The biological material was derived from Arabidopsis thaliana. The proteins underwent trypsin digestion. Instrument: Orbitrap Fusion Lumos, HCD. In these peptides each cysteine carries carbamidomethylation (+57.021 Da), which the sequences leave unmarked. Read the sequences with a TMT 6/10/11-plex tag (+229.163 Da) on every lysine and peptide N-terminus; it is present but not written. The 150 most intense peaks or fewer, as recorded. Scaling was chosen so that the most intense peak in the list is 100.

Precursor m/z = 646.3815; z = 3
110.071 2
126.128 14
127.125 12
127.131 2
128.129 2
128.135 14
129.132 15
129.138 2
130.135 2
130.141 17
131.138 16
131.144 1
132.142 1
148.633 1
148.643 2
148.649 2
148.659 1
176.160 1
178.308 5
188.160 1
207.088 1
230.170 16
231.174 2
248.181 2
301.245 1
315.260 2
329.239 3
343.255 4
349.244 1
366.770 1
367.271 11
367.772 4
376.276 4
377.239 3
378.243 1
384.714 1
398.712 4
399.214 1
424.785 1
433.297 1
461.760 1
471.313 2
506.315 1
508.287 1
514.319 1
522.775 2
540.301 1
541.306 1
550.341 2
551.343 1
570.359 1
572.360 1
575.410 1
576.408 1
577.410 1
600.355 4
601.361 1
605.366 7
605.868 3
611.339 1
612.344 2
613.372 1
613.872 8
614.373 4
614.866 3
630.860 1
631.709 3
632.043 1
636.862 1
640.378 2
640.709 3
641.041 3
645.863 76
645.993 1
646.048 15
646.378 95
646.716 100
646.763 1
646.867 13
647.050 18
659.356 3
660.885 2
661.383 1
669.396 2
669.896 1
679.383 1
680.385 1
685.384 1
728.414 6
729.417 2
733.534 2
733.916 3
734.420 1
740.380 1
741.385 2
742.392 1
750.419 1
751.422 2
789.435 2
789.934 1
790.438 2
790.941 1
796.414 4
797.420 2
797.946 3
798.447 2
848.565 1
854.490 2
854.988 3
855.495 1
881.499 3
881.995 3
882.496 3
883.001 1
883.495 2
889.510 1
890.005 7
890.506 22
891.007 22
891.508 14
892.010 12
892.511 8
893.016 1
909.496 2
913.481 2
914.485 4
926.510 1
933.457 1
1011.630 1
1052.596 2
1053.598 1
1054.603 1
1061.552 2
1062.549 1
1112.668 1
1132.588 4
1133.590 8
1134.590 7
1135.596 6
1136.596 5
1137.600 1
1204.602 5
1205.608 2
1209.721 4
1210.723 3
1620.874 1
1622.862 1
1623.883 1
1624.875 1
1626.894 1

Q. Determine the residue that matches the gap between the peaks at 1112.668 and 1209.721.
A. It works out to 97.053, which fits proline (P) (residue mass 97.053).

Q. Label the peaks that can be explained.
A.
y1 +K	376.28
y2 +K	733.53
y2 2+	367.27
y3 +D	848.57
y3 2+	424.79
y4 +Y	1011.63
y4 2+	506.32
y5 +T	1112.67
y6 +P	1209.72
y6 2+	605.37
y7 2+ +Q	669.40
y8 2+ +E	733.92
y9 2+ +Q	797.95
b1 +L	343.26
b2 +Q	471.31
b3 +E	600.36
b4 +Q	728.41
b6 +PT	926.51
b8 +YD	1204.60
y7-NH3 2+	660.89
y9-NH3 2+	789.44
b6-NH3	909.50
a1	315.26
a3	572.36
precursor-H2O 3+	640.38
precursor-NH3 3+	640.71
precursor 3+	646.38
tag ion	230.17
reporter	126.13
reporter	127.13
reporter	127.13
reporter	128.13
reporter	128.14
reporter	129.13
reporter	129.14
reporter	130.14
reporter	130.14
reporter	131.14
reporter	131.14
reporter 13C	132.14
tag ion 13C	231.17
y2 2+ 13C	367.77
b3 13C	601.36
y6 2+ 13C	605.87
precursor-NH3 3+ 13C	641.04
precursor 3+ 13C	646.72
precursor 3+ 13C2	647.05
y7-NH3 2+ 13C	661.38
y7 2+ 13C	669.90
b4 13C	729.42
y8 2+ 13C	734.42
y9-NH3 2+ 13C	789.93
y9-NH3 2+ 13C2	790.44
y9-NH3 2+ 13C3	790.94
y9 2+ 13C	798.45
b8 13C	1205.61
y6 13C	1210.72

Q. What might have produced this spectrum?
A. LQEQPTYDKK
Match probability: 0.99

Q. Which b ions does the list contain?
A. b1, b2, b3, b4, b6 and b8.